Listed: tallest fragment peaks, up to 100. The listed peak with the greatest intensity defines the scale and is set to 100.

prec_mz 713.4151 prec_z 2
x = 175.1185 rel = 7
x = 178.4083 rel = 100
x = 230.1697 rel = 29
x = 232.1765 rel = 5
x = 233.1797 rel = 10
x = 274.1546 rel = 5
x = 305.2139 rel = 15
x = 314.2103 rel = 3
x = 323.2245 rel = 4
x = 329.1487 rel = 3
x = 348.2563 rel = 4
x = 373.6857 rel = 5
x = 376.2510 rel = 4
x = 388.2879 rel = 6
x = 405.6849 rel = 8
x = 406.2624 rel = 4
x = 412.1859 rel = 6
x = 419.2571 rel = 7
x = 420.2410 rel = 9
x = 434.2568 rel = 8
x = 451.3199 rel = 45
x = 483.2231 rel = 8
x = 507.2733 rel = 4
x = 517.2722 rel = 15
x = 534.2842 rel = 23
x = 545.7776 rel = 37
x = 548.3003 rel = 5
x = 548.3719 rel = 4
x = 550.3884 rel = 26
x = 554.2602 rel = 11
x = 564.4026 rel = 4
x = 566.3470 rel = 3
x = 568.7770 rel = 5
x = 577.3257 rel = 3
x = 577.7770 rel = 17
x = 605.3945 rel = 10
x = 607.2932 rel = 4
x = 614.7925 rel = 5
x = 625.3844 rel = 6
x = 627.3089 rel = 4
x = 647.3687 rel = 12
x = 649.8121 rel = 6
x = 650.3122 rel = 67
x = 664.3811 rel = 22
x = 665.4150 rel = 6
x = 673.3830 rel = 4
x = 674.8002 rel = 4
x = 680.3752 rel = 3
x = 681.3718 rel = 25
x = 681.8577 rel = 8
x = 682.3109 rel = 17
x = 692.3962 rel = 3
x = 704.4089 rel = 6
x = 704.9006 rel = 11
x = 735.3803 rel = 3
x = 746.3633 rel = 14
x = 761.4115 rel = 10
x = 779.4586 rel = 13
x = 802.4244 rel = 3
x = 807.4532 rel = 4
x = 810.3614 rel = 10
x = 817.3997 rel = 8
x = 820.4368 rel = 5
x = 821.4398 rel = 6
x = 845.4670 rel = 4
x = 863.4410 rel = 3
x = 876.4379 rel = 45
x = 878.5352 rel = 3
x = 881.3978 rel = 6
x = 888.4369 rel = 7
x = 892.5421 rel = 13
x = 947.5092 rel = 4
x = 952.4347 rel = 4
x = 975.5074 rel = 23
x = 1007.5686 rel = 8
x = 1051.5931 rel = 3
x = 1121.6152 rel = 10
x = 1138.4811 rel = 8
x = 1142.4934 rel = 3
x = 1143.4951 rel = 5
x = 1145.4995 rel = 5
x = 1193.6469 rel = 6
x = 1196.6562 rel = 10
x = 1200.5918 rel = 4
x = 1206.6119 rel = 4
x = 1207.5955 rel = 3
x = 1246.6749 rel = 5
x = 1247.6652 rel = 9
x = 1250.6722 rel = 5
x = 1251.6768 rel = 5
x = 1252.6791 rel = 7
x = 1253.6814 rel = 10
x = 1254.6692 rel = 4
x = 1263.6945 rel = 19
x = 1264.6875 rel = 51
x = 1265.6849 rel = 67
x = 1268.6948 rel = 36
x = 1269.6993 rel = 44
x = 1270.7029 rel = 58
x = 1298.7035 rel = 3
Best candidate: [TMTpro]-NDINDVK[TMTpro]
Confidence: 0.99
Mods: a TMTpro tag on the N-terminus and a TMTpro tag on K7
Chemical formula: C49[13C]14H106N12[15N]4O20
Error: +2.5 ppm
Matched intensity: 21%
Bonds covered: 6 of 6
Protein match: Inorganic pyrophosphatase (PPA1, Q15181)
Residues: 170-176
Species: Homo sapiens
Measured neutral mass: 1424.816 Da
Marked peaks: y1 at 451.32 | y2 at 550.39 | y3 at 665.42 | y4 at 779.46 | y5 at 892.54 | y6 at 1007.57 | b1 at 419.26 | b2 at 534.28 | b3 at 647.37 | b4 at 761.41 | b5 at 876.44 | b6 at 975.51 | a6 at 947.51 | parent-H2O^2 at 704.41 | parent-NH3^2 at 704.90 | intact tag at 305.21

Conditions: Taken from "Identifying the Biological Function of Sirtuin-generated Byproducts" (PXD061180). organism=Homo sapiens. Recorded for this sample: strain: HCT116; material: cell lysate; extract: soluble fraction after 48-58 °C heat gradient; multiplexed treatments: water control, O-acetyl-ADP-ribose, ADP-ribose, nicotinamide, NAD, AMP (1 mM each). enzyme=trypsin. Recorded with HCD fragmentation (instrument: Orbitrap Fusion Lumos).